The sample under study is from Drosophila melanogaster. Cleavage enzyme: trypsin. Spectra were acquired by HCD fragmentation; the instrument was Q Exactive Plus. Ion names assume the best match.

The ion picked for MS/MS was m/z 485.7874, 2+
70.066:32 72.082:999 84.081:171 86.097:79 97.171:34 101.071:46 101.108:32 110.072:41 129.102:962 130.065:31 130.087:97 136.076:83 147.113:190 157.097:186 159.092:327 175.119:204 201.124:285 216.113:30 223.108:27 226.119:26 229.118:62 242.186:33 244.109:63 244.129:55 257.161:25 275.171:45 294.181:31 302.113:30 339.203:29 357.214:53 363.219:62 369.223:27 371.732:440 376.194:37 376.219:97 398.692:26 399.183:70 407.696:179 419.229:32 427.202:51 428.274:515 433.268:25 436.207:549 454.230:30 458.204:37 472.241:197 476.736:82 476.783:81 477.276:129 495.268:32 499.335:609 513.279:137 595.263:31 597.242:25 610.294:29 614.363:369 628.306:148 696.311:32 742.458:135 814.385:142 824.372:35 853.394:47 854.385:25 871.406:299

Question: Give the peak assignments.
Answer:
175.12,y1 +R
499.34,y4 +PVK
614.36,y5 +D
742.46,y6 +K
371.73,y6++
428.27,y7++ +L
229.12,b2 +DL
357.21,b3 +K
472.24,b4 +D
363.22,y6-NH3++
339.20,b3-H2O
454.23,b4-H2O
201.12,a2
476.78,prec-H2O++
477.28,prec-NH3++
242.19,int(LK)
244.13,int(KD)
70.07,imm. P
72.08,imm. V
84.08,imm. K-NH3
86.10,imm. L/I
101.11,imm. K

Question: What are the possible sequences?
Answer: DLKDPVKR (0.99)
Probably mixed in: VGWDHTQK/2 at m/z 485.74, with y1 147.11, b2 157.10, y2 275.17, y3 376.22, b4 458.20, y4 513.28, b5 595.26, y5 628.31, b6 696.31, y6 814.39, b7 824.37, y7 871.41